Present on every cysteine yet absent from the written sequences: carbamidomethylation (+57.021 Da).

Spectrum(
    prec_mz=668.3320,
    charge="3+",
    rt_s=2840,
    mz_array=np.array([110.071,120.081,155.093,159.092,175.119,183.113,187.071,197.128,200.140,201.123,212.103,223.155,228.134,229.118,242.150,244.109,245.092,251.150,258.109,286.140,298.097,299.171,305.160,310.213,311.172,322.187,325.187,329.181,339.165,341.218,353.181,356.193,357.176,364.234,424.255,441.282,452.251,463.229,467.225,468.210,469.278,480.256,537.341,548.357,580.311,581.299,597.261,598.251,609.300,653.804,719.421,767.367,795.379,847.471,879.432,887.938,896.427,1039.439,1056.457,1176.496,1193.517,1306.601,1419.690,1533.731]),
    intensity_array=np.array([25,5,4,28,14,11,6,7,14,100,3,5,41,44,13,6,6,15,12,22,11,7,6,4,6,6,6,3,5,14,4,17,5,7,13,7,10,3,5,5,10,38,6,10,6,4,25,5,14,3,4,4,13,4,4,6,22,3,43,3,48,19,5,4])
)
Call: VEGALNLLHCTWEGTFR (near certain, 99%)
Modifications: only the fixed ones
Calculated mass: 2001.9731 Da
Matched intensity: 84%
Bond coverage: 14 of 16
Precursor neutral mass: 2001.974 Da
Order not fixed by the main ion series: V1-E2, G14-T15
Interpreted peaks: 110.071 imm H; 120.081 imm F; 159.092 imm W; 175.119 y1; 187.071 internal EG; 200.140 internal LN-28; 201.123 a2; 223.155 internal LH-28; 228.134 internal LN; 229.118 b2; 242.150 internal GAL; 251.150 internal LH; 258.109 internal EGA; 286.140 b3; 298.097 internal HC; 299.171 internal ALN; 305.160 y2-17; 322.187 y2; 329.181 a4; 339.165 b4-18; 341.218 internal LNL; 356.193 internal GALN; 357.176 b4; 364.234 internal LLH; 452.251 b5-18; 463.229 y4-17; 480.256 y4; 597.261 y9^2; 609.300 y5; 653.804 y10^2; 767.367 y12^2; 795.379 y6; 879.432 y15-17^2; 887.938 y15^2; 896.427 y7; 1039.439 y8-17; 1056.457 y8; 1176.496 y9-17; 1193.517 y9; 1306.601 y10; 1419.690 y11; 1533.731 y12

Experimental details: Recorded for this sample: run type: standard. The peptide ions were fragmented by HCD. No biological sample was used; the peptides were synthesised.